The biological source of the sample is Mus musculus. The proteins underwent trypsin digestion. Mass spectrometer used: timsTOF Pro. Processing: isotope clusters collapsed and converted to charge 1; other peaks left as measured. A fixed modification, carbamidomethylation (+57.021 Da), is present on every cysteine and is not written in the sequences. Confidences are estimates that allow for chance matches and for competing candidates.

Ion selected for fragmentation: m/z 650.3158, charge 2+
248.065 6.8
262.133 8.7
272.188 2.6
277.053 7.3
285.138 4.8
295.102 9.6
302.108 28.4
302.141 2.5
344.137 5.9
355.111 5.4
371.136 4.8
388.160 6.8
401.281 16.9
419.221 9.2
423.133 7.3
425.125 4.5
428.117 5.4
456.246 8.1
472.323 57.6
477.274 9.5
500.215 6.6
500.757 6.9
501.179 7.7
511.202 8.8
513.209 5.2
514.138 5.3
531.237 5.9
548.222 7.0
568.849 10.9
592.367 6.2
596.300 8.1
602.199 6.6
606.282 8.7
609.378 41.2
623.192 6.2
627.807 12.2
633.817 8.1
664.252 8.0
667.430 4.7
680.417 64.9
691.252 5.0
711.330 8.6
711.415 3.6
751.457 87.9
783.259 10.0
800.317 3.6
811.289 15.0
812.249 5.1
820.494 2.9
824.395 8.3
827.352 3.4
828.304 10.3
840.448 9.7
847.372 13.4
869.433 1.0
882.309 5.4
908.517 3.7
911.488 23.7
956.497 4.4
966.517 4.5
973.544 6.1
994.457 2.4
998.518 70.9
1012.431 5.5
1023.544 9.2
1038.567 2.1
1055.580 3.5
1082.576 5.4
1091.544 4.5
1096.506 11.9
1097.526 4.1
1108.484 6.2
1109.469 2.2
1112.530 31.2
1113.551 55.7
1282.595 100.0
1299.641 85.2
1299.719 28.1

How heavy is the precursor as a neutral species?
Mass (neutral) 1298.617 Da, computed as (m/z − 1.00728) × 2.

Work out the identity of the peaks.
401.28  y3
472.32  y4
609.38  y5
680.42  y6
751.46  y7
911.49  y8
456.25  y8++
998.52  y9
1113.55  y10
302.11  b2
691.25  b6
828.30  b7
1012.43  b9
592.37  y5-NH3
1096.51  y10-NH3
371.14  b3-H2O
602.20  b5-H2O
800.32  a7

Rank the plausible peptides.
WDSCAAHAILR [99%]

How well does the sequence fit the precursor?
Calculated m/z 650.3168 implies an error of -1.5 ppm.

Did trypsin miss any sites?
No missed sites.

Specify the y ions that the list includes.
y3, y4, y5, y6, y7, y8, y9 and y10.

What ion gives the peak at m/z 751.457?
mz=751.457; ion=y7; description=the last 7 residues (AAHAILR), charge 1+